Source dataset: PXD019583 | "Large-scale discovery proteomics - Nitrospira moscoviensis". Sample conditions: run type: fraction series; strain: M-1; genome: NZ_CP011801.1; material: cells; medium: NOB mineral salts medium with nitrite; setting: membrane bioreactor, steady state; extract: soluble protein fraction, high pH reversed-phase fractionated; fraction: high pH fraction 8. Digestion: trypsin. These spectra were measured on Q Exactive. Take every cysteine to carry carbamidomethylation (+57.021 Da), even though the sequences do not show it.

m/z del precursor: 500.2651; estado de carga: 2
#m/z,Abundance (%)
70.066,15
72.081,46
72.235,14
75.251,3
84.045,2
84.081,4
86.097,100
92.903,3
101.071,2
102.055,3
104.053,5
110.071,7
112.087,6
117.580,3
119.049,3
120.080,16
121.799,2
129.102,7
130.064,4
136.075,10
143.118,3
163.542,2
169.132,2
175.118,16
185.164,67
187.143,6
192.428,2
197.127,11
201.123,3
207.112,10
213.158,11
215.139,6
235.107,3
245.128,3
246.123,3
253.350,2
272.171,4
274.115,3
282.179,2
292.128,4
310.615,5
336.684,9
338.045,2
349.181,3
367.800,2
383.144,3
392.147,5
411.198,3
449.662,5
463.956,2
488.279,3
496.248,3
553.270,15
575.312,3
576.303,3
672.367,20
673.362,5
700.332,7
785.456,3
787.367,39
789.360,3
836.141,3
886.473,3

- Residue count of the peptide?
  Length: 9 residues.

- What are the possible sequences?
    VISFGFSSR | confident

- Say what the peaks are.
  [(86.097, "imm L/I"), (185.164, "a_2"), (72.081, "imm V"), (787.367, "y_7"), (120.080, "imm F"), (175.118, "y_1"), (553.270, "y_5"), (213.158, "b_2"), (207.112, "internal-SF-CO"), (700.332, "y_6"), (112.087, "imm R-NH3"), (292.128, "internal-SFG"), (235.107, "internal-SF"), (201.123, "internal-IS"), (496.248, "y_4"), (349.181, "y_3"), (274.115, "internal-SFG-H2O"), (282.179, "b_3-H2O")]

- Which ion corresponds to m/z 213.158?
  It is b_2 at m/z 213.158: the first 2 residues (VI), charge 1+.

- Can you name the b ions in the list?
  b2.

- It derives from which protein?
  UDP-N-acetylmuramoyl-tripeptide--D-alanyl-D-alanine ligase (murF, A0A0K2G873), residues 253 to 261.

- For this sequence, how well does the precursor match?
  The calculated value is m/z 500.2665, and the resulting error is -2.9 ppm.